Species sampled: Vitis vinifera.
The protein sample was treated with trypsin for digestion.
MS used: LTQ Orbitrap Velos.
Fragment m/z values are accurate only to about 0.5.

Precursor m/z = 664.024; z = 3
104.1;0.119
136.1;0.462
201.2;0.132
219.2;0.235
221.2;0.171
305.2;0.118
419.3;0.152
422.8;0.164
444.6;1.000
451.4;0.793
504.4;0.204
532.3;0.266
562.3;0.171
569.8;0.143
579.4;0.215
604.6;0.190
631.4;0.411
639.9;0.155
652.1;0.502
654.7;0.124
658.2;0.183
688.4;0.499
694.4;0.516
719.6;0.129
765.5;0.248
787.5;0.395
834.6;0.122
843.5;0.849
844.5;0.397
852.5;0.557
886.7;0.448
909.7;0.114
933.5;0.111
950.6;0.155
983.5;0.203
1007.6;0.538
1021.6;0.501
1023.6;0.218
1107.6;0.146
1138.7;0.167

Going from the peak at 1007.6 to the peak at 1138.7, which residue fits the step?
The spacing comes out at 131.1. That corresponds to methionine (M), residue mass 131.0.

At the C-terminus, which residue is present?
That is lysine (K).

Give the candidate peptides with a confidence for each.
(+304.21)-NLVGVGYMSADQK(+304.21)
Estimated confidence: high

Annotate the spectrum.
y1 (451.4), y5 (852.5), b7 (1007.6), y3 (694.4), y9^2 (652.1), b4 (688.4), immonium Y (136.1), b3 (631.4), b5 (787.5), b2 (532.3), y4 (765.5), y2 (579.4), a2 or b7^2 (504.4), y6 (983.5), b9-H2O^2 (604.6), precursor-H2O^3 (658.2), y2-NH3 (562.3), b8 (1138.7), b6^2 (422.8), b10-H2O^2 (639.9), b1 (419.3), b8^2 (569.8), y5-H2O (834.6), immonium M (104.1)

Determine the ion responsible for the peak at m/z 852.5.
You are looking at y5 at m/z 852.5, which corresponds to the last 5 residues (SADQK), charge 1+.